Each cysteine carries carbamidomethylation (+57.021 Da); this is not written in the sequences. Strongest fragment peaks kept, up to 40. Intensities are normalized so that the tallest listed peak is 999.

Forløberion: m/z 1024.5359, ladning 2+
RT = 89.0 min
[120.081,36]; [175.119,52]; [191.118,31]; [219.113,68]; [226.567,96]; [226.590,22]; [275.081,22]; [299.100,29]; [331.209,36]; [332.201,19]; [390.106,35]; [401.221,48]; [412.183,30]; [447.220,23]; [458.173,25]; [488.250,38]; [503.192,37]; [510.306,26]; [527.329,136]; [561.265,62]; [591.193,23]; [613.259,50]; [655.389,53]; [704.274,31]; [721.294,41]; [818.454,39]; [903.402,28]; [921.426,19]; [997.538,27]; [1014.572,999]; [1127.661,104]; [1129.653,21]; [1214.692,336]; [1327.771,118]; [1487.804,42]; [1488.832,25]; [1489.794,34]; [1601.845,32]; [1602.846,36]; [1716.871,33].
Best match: FAIDNCISIPVYQPVGVR
Reliability: almost certain, 99%
Lower-ranked matches: none close
Calculated mass: 2047.0561 Da | Bond coverage: 13 of 17 | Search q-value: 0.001
What each peak is: F immonium at 120.081, y1 at 175.119, a2 at 191.118, b2 at 219.113, internal NC at 275.081, y3 at 331.209, b3 at 332.201, internal DNC at 390.106, b4 at 447.220, internal PVYQ at 488.250, internal IDNC at 503.192, y5-NH3 at 510.306, y5 at 527.329, b5 at 561.265, y6 at 655.389, b6-NH3 at 704.274, b6 at 721.294, y7 at 818.454, b8-H2O at 903.402, b8 at 921.426, y9-NH3 at 997.538, y9 at 1014.572, y10 at 1127.661, y11 at 1214.692, y12 at 1327.771, y13 at 1487.804, y14 at 1601.845, y14 iso1 at 1602.846, y15 at 1716.871

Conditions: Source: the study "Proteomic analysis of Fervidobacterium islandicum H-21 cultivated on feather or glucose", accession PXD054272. Organism(s): Fervidobacterium islandicum. Conditions of this sample: strain: H-21; genome: CP126499. Digest: trypsin. Source instrument: Orbitrap Exploris 480.